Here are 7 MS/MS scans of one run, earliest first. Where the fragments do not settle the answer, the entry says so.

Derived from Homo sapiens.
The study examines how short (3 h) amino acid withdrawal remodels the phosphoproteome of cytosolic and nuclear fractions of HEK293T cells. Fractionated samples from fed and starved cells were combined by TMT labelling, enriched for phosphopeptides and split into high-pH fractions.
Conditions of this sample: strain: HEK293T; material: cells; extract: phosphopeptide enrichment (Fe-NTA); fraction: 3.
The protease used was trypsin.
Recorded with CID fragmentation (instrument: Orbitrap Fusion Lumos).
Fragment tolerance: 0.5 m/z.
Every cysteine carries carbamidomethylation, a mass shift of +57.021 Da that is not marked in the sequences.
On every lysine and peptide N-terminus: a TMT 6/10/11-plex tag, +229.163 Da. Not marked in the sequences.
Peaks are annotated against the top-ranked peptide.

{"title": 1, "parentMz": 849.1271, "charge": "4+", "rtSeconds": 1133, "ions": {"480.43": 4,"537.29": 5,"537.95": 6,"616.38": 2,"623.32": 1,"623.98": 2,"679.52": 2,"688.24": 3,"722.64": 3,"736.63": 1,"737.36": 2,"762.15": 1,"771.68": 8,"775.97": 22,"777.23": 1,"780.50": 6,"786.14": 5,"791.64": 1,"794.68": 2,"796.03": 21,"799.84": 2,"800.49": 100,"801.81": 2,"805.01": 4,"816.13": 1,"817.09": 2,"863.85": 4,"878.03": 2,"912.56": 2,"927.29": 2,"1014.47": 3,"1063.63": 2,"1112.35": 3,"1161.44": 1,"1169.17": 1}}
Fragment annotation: 480.43 y4++, 537.29 y5++ +N, 771.68 y9++, 912.56 y11++ +S(+79.97)D, 786.14 b10++, 722.64 y9-H3PO4++, 800.49 b5-NH3, 737.36 b10-H3PO4++, 878.03 b12-H3PO4++, 1112.35 b16-H3PO4++
Assignment: ENQSEGKGS(+79.97)DS(+79.97)DS(+79.97)EGDNPEKK
Confidence: 75%
Close rivals: ENQS(+79.97)EGKGSDS(+79.97)DS(+79.97)EGDNPEKK - 10%; anything else - 15%
Measured neutral mass: 3392.479 Da

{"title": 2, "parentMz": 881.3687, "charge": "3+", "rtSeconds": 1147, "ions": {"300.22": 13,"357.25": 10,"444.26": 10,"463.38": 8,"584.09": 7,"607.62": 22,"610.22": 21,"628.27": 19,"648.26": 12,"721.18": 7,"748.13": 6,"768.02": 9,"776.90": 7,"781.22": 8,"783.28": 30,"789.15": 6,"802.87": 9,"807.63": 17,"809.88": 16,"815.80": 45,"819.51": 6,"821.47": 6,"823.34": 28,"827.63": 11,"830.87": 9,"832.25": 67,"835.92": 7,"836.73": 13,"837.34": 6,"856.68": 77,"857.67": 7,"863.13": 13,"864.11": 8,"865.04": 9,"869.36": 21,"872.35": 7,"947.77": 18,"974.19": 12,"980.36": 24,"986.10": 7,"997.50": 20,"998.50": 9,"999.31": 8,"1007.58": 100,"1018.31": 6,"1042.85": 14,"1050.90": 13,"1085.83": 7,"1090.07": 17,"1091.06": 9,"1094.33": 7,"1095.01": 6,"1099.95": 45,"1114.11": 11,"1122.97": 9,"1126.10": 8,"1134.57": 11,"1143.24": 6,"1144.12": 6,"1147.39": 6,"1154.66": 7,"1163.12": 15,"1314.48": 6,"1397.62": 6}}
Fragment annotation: 300.22 y3 +PPS, 357.25 y4 +G, 607.62 y6 +YS, 1050.90 y11, 1099.95 b18++, 748.13 b12-H3PO4++
Assignment: QGGYSQSNYNS(+79.97)PGSGQNYSGPPS
Confidence: 35%
Close rivals: QGGYSQSNYNSPGS(+79.97)GQNYSGPPS - 30%; QGGYS(+79.97)QSNYNSPGSGQNYSGPPS - 10%; QGGYSQS(+79.97)NYNSPGSGQNYSGPPS - 5%; anything else - 20%
Measured neutral mass: 2641.084 Da

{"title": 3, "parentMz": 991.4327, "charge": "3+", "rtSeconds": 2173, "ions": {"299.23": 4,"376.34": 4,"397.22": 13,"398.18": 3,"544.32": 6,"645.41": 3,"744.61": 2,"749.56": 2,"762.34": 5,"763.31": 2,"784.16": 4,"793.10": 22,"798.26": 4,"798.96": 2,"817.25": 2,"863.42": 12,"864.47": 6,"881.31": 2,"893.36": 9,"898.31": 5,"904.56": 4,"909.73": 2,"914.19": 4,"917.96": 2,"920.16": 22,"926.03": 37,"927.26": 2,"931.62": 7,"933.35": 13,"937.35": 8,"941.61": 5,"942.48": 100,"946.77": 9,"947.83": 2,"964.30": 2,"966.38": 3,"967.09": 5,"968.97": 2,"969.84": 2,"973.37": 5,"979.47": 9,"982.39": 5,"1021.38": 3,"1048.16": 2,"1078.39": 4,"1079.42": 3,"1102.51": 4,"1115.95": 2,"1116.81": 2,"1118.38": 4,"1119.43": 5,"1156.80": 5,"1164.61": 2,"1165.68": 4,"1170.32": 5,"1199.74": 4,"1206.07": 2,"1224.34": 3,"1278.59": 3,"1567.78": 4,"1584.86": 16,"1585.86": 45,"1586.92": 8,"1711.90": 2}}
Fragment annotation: 376.34 y1 +K, 544.32 y3 +PA, 645.41 y4 +T, 920.16 y6 +QM(+15.99), 1021.38 y7 +T, 1078.39 y8 +G, 1278.59 y10 +AE, 863.42 b5-H2O, 798.26 b12-H3PO4++, 898.31 b14-H3PO4++
Assignment: RAS(+79.97)WASENGET(+79.97)DAEGTQM(+15.99)TPAK isolated at M+1
Confidence: 35%
Close rivals: RAS(+79.97)WAS(+79.97)EN(+0.98)GETDAEGTQM(+15.99)TPAK - 35%; RAS(+79.97)WAS(+79.97)ENGETDAEGTQM(+15.99)TPAK isolated at M+1 - 10%; RASWAS(+79.97)ENGET(+79.97)DAEGTQM(+15.99)TPAK isolated at M+1 - 5%
Measured neutral mass: 2971.276 Da (M+1 peak)

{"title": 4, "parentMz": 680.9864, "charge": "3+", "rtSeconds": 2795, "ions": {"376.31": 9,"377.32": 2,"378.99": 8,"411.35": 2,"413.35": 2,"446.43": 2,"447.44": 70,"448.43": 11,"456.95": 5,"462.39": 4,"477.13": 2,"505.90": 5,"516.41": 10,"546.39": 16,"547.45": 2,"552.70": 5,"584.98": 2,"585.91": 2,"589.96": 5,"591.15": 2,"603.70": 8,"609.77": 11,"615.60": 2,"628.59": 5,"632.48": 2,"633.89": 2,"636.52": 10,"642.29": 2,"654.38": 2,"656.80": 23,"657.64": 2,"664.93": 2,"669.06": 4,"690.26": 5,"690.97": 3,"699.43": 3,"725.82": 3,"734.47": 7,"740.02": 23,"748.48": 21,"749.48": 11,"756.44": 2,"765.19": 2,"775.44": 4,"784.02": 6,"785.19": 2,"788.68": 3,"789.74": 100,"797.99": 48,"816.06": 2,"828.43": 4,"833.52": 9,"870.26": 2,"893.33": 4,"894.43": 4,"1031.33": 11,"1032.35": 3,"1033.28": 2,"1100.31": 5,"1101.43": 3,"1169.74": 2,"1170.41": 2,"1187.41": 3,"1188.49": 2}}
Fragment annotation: 376.31 y1 +K, 447.44 y2 +A, 546.39 y3 +V, 756.44 y5 +PL, 378.99 y5++, 462.39 y6++ +S(+79.97), 505.90 y7++ +S, 589.96 y9++ +PA, 1031.33 b7, 516.41 b7++, 748.48 b11++, 797.99 b12++ +V, 833.52 b13++ +A, 413.35 y6-H3PO4++, 456.95 y7-H3PO4++, 1187.41 b9-H3PO4, 699.43 b11-H3PO4++, 377.32 y1 M+1, 448.43 y2 M+1, 547.45 y3 M+1, 1032.35 b7 M+1, 1188.49 b9-H3PO4 M+1
Assignment: T(+79.97)PTSS(+79.97)PASS(+79.97)PLVAK
Confidence: 55%
Close rivals: T(+79.97)PTS(+79.97)SPASS(+79.97)PLVAK - 15%; T(+79.97)PT(+79.97)SSPASS(+79.97)PLVAK - 10%; TPTS(+79.97)S(+79.97)PASS(+79.97)PLVAK - 10%
Measured neutral mass: 2039.937 Da

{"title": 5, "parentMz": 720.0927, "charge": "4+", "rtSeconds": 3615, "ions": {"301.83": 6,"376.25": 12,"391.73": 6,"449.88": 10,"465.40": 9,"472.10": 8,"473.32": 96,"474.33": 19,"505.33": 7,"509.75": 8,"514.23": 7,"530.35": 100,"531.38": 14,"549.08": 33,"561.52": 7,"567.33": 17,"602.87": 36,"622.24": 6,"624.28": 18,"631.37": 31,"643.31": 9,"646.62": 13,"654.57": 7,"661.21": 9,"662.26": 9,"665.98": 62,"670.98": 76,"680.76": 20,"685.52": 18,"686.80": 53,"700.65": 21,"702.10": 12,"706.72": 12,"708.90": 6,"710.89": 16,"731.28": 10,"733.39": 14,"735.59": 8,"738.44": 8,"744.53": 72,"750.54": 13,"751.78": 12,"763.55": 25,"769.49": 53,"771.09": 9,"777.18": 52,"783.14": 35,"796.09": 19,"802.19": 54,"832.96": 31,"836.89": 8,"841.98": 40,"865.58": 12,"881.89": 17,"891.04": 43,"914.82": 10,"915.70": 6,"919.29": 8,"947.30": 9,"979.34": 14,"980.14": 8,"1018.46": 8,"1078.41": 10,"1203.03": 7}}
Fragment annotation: 376.25 y1 +K, 473.32 y2 +P, 530.35 y3 +G, 643.31 y4 +L, 744.53 y5 +T, 472.10 y7++ +PT, 549.08 y9++ +PG, 836.89 y15++, 731.28 b4, 947.30 b6 +SE, 1018.46 b7 +A, 509.75 b7++, 891.04 b15++, 841.98 b15-H3PO4++, 881.89 b15-H2O++, 531.38 y3 M+1
Assignment: DEEQSEADAGSGPPT(+79.97)PGPTTLGPK isolated at M+1
Confidence: 60%
Close rivals: DEEQSEADAGS(+79.97)GPPTPGPTTLGPK isolated at M+1 - 35%
Measured neutral mass: 2876.342 Da (M+1 peak)

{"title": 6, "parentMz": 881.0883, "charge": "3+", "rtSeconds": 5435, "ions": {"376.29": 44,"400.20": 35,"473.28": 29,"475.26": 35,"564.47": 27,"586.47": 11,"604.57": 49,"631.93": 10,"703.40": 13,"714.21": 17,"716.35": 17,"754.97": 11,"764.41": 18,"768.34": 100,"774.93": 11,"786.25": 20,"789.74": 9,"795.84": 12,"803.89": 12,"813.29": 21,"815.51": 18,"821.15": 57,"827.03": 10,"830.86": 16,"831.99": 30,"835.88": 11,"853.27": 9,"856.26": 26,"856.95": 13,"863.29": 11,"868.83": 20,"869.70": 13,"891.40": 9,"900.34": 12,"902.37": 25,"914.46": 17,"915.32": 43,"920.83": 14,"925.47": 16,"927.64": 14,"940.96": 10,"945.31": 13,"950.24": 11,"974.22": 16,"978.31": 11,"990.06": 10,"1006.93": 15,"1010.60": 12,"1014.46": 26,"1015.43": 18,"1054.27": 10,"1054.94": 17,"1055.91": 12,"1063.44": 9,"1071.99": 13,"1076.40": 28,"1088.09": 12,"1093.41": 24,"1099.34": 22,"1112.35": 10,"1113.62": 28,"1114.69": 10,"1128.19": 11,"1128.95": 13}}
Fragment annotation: 400.20 y3 +PQR, 716.35 y6 +STQ, 902.37 y8 +GE, 1015.43 y9 +L, 863.29 y15++, 473.28 b2 +EN, 915.32 b6, 1014.46 b7 +V, 1113.62 b8 +V, 813.29 b12++, 821.15 b13-H3PO4++, 1071.99 b18-H3PO4++, 764.41 y13++ or b12-H3PO4++, 1114.69 b8 M+1
Assignment: ENLTDLVVDT(+79.97)DTLGESTQPQR isolated at M+1
Confidence: 60%
Close rivals: ENLTDLVVDTDT(+79.97)LGESTQPQR isolated at M+1 - 20%; anything else - 20%
Measured neutral mass: 2640.243 Da (M+1 peak)

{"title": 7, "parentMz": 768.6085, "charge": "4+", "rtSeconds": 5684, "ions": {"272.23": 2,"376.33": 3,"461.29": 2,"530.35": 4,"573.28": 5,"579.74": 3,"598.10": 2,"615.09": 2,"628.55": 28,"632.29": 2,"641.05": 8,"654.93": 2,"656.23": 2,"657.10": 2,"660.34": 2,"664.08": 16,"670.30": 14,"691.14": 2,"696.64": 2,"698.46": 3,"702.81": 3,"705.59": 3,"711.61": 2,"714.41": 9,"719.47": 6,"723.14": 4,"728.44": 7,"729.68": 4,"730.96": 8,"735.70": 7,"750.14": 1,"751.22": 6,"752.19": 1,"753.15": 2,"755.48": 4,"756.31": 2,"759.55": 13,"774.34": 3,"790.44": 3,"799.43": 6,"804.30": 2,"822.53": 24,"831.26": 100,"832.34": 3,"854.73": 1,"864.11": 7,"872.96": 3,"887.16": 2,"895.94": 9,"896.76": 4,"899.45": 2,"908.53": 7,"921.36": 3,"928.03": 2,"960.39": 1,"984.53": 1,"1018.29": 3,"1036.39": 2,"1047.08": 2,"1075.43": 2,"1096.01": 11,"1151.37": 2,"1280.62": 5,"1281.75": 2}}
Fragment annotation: 751.22 y6, 376.33 y6++, 628.55 y10++, 664.08 y11++ +A, 728.44 y12++ +E, 822.53 y14++ +TS, 895.94 y15++ +F, 573.28 b3 +EDV, 774.34 b5 +SN, 921.36 b6 +F, 1036.39 b7 +D, 1280.62 b9 +DE, 714.41 b10++ +F, 872.96 b13++ +TSE, 908.53 b14++ +A, 615.09 y11-H3PO4++, 723.14 y13-H3PO4++, 799.43 b12-H2O++, 752.19 y6 M+1, 1281.75 b9 M+1
Assignment: EDVSNFDDEFTSEAPILT(+79.97)PPREPR isolated at M+1
Confidence: 99%
Modified residues: phosphorylation on T18; Monoisotopic mass: 3069.4171 Da; Measured neutral mass: 3070.405 Da (M+1 peak); Order taken from the database: E1-V3, S4-N5, D8-E9, T11-S12, P15-T18, P19-R24